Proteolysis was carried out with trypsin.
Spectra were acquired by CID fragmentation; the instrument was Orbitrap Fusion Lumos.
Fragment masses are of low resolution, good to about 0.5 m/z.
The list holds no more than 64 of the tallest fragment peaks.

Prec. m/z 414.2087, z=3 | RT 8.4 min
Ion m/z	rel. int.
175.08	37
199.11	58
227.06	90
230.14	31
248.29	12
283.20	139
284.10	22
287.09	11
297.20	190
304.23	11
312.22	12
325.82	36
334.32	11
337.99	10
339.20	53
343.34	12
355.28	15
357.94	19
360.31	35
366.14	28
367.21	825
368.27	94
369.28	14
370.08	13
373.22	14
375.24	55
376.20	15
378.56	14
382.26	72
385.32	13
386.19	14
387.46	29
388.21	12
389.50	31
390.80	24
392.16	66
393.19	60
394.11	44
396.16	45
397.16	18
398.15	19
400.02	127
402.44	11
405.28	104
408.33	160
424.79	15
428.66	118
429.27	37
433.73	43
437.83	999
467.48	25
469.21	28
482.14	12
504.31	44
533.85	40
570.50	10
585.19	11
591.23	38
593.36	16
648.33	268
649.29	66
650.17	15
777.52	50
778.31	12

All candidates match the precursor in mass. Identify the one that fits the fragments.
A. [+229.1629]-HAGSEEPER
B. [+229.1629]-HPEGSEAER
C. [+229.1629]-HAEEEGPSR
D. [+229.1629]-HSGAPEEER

B: [+229.1629]-HPEGSEAER.

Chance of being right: 99%
Ions assigned:
| m/z | ion |
|---|---|
| 437.83 | y8++ |
| 367.21 | b1 |
| 648.33 | y6 |
| 297.20 | b3++ |
| 408.33 | precursor-H2O+++ |
| 428.66 | y8-H2O++ |
| 368.27 | b1 M+1 |
| 649.29 | y6 M+1 |
| 375.24 | y3 |
| 339.20 | a1 |
| 504.31 | y4 |
| 433.73 | b6++ |
| 533.85 | b8++ |
| 591.23 | y5 |
| 175.08 | y1 |
| 325.82 | b4++ |
| 469.21 | b7++ |
| 376.20 | y3 M+1 |